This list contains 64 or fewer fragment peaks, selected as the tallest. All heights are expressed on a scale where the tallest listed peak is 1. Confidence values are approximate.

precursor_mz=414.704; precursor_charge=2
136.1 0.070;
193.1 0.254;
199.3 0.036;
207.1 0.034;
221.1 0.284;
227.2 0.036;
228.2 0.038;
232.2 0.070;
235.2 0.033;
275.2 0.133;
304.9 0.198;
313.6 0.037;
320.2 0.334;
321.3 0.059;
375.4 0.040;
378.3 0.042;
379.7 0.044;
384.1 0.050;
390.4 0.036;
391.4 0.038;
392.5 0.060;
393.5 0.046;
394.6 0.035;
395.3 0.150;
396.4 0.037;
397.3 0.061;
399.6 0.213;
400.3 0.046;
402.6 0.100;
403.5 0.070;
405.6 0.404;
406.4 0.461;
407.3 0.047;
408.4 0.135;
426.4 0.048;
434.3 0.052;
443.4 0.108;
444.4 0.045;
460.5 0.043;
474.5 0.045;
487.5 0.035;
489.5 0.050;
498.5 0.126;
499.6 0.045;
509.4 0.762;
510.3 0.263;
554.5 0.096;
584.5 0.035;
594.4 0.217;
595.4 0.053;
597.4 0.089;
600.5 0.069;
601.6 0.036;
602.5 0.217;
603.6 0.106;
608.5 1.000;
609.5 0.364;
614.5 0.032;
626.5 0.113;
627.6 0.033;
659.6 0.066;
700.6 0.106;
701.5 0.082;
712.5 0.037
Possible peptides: {"GYVNYGR": "highly likely"}
Mods: none
Calculated monoisotopic mass: 827.3926 Da
Share of listed intensity explained: 53%
Backbone bonds with an ion: 4 of 6
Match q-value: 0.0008
Observed mass: 827.393 Da
Stretches of unproven order: G1-Y2, G6-R7
Fragment assignments:
  232.2 y2
  395.3 y3
  509.4 y4
  608.5 y5
  304.9 y5^2
  221.1 b2
  320.2 b3
  434.3 b4
  597.4 b5
  193.1 a2
  405.6 precursor-H2O^2
  136.1 imm Y
  396.4 y3 13C
  510.3 y4 13C
  609.5 y5 13C

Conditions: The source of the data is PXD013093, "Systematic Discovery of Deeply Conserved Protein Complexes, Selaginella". This sample is of Selaginella moellendorffii origin. Experimental condition: run type: fraction series; material: green tissue; extract: native protein extract, size exclusion chromatography; fraction: SEC fraction 05. Proteins were proteolysed with trypsin. Measured on Orbitrap Fusion Lumos. Low-resolution MS/MS; allow 0.5 m/z on fragment masses.